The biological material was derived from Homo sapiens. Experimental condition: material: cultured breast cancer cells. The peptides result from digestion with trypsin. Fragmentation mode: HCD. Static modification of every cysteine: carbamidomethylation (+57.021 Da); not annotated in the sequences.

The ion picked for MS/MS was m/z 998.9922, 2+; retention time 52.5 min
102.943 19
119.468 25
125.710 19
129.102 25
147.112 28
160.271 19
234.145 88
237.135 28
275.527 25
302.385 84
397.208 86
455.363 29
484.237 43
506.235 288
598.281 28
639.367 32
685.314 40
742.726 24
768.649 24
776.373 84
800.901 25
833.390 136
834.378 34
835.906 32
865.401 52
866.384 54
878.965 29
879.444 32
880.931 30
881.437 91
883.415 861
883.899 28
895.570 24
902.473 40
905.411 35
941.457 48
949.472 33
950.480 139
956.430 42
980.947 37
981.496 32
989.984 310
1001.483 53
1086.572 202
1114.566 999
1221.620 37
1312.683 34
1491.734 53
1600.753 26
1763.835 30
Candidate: RFSDQAAGPAIPTSNSYSK (99%)
Modified residues: none; Intensity explained: 78%; Bonds covered: 11 of 18; Protein's organism: Homo sapiens; Residues whose order the peaks leave open: R1-D4, Q5-A7, P9-A10, P12-T13
Peak labels:
m/z 1114.566: b11
m/z 883.415: y8
m/z 989.984: prec-H2O++
m/z 506.235: b4
m/z 1086.572: a11
m/z 833.390: b8
m/z 234.145: y2
m/z 397.208: y3
m/z 776.373: b7
m/z 866.384: y8-NH3
m/z 1001.483: b10
m/z 1491.734: y15
m/z 865.401: y8-H2O
m/z 484.237: y4
m/z 685.314: y6
m/z 1221.620: y12
m/z 1312.683: b13
m/z 1763.835: b17
m/z 147.112: y1
m/z 598.281: y5
m/z 1600.753: b16
m/z 800.901: b16++
m/z 129.102: y1-H2O